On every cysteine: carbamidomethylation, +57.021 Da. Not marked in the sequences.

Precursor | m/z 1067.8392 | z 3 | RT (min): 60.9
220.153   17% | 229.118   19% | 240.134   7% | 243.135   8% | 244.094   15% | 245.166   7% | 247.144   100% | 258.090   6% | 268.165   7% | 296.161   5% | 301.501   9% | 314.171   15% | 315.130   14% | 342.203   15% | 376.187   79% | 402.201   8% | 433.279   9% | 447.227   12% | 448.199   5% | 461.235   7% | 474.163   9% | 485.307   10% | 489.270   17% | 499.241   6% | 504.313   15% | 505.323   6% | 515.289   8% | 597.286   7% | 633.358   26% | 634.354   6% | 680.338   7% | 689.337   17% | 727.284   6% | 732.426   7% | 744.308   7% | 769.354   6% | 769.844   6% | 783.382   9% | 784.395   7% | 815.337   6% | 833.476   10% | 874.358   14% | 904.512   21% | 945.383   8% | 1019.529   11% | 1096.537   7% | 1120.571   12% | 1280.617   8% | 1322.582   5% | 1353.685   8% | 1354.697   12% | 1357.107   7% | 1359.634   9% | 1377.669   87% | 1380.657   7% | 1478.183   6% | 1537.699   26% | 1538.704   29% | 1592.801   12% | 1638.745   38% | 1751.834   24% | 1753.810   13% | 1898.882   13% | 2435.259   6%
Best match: FVELAGDAAENWFLTCPCTDATVEAGTKK (confidence 99%)
Mods: only the fixed ones | Molecular formula: C140H213N35O47S2 | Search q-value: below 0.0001 | Residues whose order the peaks leave open: F1-V2, A5-W12, C18-T19, G26-K29
Fragment ions: 229.118: VE internal; 243.135: EL internal; 244.094: EN internal; 247.144: b2; 258.090: CP internal; 296.161: ELA-H2O internal; 314.171: ELA internal; 315.130: AEN internal; 342.203: VEL internal; 376.187: b3; 433.279: y4; 448.199: NWF internal; 474.163: PCTD internal; 489.270: b4; 504.313: y5; 633.358: y6; 680.338: y13-H2O(2+); 689.337: y13(2+); 732.426: y7; 769.354: y14(2+); 833.476: y8; 904.512: y9; 1019.529: y10; 1280.617: y12; 1357.107: y25(2+); 1377.669: y13; 1478.183: y27(2+); 1537.699: y14; 1538.704: y14 iso1; 1638.745: y15; 1751.834: y16; 1898.882: y17

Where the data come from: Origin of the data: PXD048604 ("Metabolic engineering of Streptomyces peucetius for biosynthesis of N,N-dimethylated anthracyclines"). The sample analysed here came from Streptomyces peucetius subsp. caesius. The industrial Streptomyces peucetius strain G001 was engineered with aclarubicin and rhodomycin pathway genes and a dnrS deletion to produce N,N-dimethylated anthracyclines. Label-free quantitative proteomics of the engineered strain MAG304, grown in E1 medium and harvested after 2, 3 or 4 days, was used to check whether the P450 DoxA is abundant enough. Protease: trypsin. Spectra were recorded on Q Exactive HF using HCD fragmentation.